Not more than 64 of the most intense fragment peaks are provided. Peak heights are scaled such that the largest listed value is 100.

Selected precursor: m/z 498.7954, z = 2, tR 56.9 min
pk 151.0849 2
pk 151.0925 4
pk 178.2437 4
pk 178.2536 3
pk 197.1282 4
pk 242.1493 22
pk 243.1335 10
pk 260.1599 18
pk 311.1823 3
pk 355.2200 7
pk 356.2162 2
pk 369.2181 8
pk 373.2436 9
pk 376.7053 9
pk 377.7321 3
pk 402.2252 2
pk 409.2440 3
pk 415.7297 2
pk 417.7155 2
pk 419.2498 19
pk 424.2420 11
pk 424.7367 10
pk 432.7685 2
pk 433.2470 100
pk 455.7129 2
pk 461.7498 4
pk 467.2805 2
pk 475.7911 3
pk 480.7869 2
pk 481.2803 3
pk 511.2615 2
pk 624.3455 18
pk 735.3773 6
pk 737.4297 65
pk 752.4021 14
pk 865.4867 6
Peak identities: y2-H2O = 242.1493; y2-NH3 = 243.1335; y2 = 260.1599; b3 = 311.1823; y3-NH3 = 356.2162; b7++ = 369.2181; y3 = 373.2436; b8-H2O++ = 424.2420; b8-NH3++ = 424.7367; b8++ = 433.2470; b5 = 511.2615; b6 = 624.3455; b7 = 737.4297; b8 = 865.4867
Candidates, best first:
#1 GPREALIQL	near certain, 98%
Chemical formula: C44H77N13O13; Share of listed intensity explained: 74%; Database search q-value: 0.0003; Protein match: Zinc finger protein with KRAB and SCAN domains 8 (ZKSCAN8, Q15776); Species: Homo sapiens; Residues the ladder does not order: G1-R3, E4-A5

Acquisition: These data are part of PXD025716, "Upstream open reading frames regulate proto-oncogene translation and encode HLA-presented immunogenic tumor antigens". Derived from Homo sapiens. Recorded for this sample: material: CD34-enriched hematopoietic progenitor cells from mobilized blood; clinical group: benign (no hematological malignancy); extract: HLA class I peptides (W6/32 immunoaffinity); method: nano-LC-MS/MS, Orbitrap Fusion Lumos, CID, positive. A protease was not used on the sample before the peptides were measured. Fragmented by CID.